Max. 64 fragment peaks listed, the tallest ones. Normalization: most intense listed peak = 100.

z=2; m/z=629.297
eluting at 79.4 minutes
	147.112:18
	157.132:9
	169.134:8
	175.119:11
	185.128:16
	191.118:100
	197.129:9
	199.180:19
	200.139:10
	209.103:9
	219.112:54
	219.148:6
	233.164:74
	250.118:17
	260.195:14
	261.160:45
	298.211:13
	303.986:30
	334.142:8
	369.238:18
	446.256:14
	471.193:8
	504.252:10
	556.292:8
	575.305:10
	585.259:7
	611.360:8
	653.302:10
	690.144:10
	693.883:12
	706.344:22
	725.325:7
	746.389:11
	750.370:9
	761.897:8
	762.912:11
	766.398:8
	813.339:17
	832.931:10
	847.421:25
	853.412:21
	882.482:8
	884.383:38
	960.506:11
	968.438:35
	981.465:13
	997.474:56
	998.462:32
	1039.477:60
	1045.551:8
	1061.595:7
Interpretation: AFADFMEGEIK
Reliability: high, 99%
Chemical formula: C57H84N12O18S; Calculated mass: 1256.5747 Da; Backbone bonds with an ion: 8 of 10; Protein match: phosphoinositide 5-phosphatase (OCRL, A0AAA9U0Y4); Residues: 462-472; Protein's organism: Bos taurus; Residues the ladder does not order: A1-F2, G8-E9
Ion assignments:
a2: 191.118
y9: 1039.477
b2: 219.112
y8: 968.438
y6: 706.344
y7: 853.412
y1: 147.112
y2: 260.195
y4: 446.256
y5: 575.305
y10-NH3^2+: 585.259

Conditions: The sample material stems from Bos taurus. The study asks how a high versus moderate plane of nutrition from 2 to 12 weeks of age affects the proteome of the hypothalamic arcuate nucleus in dairy bull calves, in the context of earlier reproductive development. Arcuate nucleus tissue was collected at 12 weeks of age from calves in both diet groups and analysed by label-free proteomics, alongside miRNA and mRNA sequencing. Experimental condition: material: hypothalamic arcuate nucleus. For digestion, trypsin was used. Setup: Q Exactive HF, HCD.